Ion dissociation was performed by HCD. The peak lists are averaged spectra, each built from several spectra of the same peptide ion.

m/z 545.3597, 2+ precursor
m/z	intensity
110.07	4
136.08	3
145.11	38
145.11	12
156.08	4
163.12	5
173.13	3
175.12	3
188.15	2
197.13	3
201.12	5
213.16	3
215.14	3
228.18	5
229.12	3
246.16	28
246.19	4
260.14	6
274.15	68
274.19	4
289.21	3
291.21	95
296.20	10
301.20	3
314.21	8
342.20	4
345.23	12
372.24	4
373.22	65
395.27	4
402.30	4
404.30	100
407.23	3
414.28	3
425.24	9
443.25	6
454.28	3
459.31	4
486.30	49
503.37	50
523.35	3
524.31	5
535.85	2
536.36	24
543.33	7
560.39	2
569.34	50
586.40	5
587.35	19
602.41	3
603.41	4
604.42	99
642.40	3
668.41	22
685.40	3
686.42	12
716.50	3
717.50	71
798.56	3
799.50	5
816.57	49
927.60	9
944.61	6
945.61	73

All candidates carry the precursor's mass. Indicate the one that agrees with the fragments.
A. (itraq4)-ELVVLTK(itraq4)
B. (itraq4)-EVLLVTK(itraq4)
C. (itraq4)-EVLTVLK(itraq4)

C; (itraq4)-EVLTVLK(itraq4). Matched ions (b and y): 6 for A, 8 for B and 12 for C.

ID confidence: 99%
Labelled peaks:
* 404.30 = y2
* 604.42 = y4
* 291.21 = y1
* 717.50 = y5
* 274.15 = b1
* 373.22 = b2
* 569.34 = b4-H2O
* 503.37 = y3
* 816.57 = y6
* 486.30 = b3
* 145.11 = tag ion
* 246.16 = a1
* 536.36 = precursor-H2O^2
* 668.41 = b5-H2O
* 587.35 = b4
* 686.42 = b5
* 345.23 = a2
* 296.20 = int VLT-H2O
* 314.21 = int VLT
* 799.50 = b6
* 201.12 = int TV
* 586.40 = y4-H2O
* 274.19 = y1-NH3
* 197.13 = int LT-H2O
* 213.16 = int VL
* 798.56 = y6-H2O
* 215.14 = int LT
* 173.13 = int TV-CO